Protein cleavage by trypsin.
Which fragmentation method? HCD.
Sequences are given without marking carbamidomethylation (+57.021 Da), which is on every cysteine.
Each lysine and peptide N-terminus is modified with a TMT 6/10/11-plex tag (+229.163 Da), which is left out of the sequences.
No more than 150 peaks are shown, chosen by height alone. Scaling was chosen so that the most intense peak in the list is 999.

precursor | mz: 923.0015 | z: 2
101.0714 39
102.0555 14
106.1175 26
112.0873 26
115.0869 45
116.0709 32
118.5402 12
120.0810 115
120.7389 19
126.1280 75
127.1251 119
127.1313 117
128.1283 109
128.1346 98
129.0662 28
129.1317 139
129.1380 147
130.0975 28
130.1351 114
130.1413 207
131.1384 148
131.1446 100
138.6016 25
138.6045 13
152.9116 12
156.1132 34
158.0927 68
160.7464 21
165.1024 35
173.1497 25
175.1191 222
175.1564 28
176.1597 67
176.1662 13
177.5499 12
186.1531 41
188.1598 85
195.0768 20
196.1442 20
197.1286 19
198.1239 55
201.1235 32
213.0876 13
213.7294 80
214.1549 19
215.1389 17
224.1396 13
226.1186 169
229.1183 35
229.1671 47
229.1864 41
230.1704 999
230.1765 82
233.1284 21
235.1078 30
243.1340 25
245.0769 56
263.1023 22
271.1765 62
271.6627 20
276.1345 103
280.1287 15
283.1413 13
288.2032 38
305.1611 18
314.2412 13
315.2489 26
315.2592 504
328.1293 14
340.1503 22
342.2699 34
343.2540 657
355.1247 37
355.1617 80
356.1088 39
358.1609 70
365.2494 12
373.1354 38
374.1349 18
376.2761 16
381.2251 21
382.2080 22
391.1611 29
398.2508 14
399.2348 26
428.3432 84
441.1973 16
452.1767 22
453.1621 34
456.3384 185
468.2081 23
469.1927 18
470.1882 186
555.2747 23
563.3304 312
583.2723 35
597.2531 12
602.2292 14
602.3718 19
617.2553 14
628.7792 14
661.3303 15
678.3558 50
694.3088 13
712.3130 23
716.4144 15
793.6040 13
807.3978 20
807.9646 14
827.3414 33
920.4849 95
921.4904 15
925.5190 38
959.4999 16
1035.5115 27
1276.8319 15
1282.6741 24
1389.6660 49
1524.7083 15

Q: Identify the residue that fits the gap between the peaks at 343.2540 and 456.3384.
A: Gap 113.0844: leucine or isoleucine (L/I), residue mass 113.0841.

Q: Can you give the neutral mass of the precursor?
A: 1843.988 Da; that is (m/z − 1.00728) times 2.

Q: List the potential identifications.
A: LIPQEDLEDFQIR - 99%

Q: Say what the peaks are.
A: 101.0714 is imm. Q, 102.0555 is imm. E, 112.0873 is imm. R-NH3, 120.0810 is imm. F, 126.1280 is reporter, 127.1251 is reporter, 127.1313 is reporter, 128.1283 is reporter, 128.1346 is reporter, 129.1317 is reporter, 129.1380 is reporter, 130.1351 is reporter, 130.1413 is reporter, 131.1384 is reporter, 131.1446 is reporter, 158.0927 is y1-NH3, 175.1191 is y1, 198.1239 is internal PQ-CO, 201.1235 is internal DL-CO, 215.1389 is internal LE-CO, 226.1186 is internal PQ, 229.1183 is internal DL, 230.1704 is intact tag, 235.1078 is internal DF-CO, 243.1340 is internal LE, 245.0769 is internal ED, 263.1023 is internal DF, 271.1765 is y2-NH3, 276.1345 is internal FQ, 288.2032 is y2, 315.2592 is a1, 340.1503 is internal EDL-H2O, 343.2540 is b1, 355.1247 is internal QED-H2O, 355.1617 is internal PQE, 358.1609 is internal EDL, 373.1354 is internal QED, 374.1349 is internal QED M+1, 391.1611 is internal DFQ, 398.2508 is y3-H2O, 399.2348 is y3-NH3, 428.3432 is a2, 456.3384 is b2, 470.1882 is internal PQED, 563.3304 is y4, 583.2723 is internal PQEDL, 661.3303 is y5-NH3, 678.3558 is y5, 712.3130 is internal PQEDLE, 807.3978 is y6, 920.4849 is y7, 921.4904 is y7 M+1, 925.5190 is b6, 1035.5115 is y8, 1282.6741 is b9, 1389.6660 is y11

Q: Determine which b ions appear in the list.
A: b1, b2, b6 and b9.

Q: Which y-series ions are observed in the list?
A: y1, y2, y4, y5, y6, y7, y8 and y11.

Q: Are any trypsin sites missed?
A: Missed sites: 0.

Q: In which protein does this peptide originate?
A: Condensin complex subunit 2 (barr, P91663), residues 720 to 732.